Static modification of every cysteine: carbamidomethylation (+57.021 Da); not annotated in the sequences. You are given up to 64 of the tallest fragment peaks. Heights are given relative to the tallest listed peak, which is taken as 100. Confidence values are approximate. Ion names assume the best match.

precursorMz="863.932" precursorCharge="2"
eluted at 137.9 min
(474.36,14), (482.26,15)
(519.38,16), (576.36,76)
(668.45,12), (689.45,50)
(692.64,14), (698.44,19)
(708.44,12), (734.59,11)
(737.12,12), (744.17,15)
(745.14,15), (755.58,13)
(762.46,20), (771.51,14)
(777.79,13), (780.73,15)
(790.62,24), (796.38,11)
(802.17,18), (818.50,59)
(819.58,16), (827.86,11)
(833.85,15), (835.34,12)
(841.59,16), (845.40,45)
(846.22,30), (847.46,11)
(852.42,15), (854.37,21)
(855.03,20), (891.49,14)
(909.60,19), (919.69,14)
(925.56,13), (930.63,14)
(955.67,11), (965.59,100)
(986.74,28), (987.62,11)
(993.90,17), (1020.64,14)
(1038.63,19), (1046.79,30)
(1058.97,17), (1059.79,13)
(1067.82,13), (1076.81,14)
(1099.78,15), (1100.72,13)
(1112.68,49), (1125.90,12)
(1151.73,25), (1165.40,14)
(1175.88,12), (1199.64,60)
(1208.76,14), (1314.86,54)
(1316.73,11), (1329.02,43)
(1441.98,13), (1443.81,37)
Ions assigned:
y5: 519.38
y6: 576.36
y7: 689.45
b7: 762.46
y8: 818.50
y8 isotope: 819.58
precursor-H2O 2+: 855.03
b8-H2O: 891.49
b8: 909.60
y9: 965.59
b9-H2O: 1020.64
b9: 1038.63
y10: 1112.68
b10: 1151.73
y11: 1199.64
b11: 1208.76
y12: 1314.86
y13: 1443.81
Call: IGIEDSFFELGGDSIK
Estimated confidence: 0.99
Mods: none
Calculated mass: 1725.8461 Da
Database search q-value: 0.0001
Protein: Plipastatin synthase subunit C (ppsC, P39847)
Measured neutral mass: 1725.849 Da
Residues the ladder does not order: I1-I3, G12-K16

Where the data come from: Source species: Bacillus subtilis subsp. subtilis str. 168. Conditions of this sample: strain: 168 trp+; material: cells; extract: trypsin digest; method: LTQ Orbitrap Elite, CID. The protease here was trypsin. Fragmentation technique: CID. The fragment scans are low resolution (about ±0.5 m/z).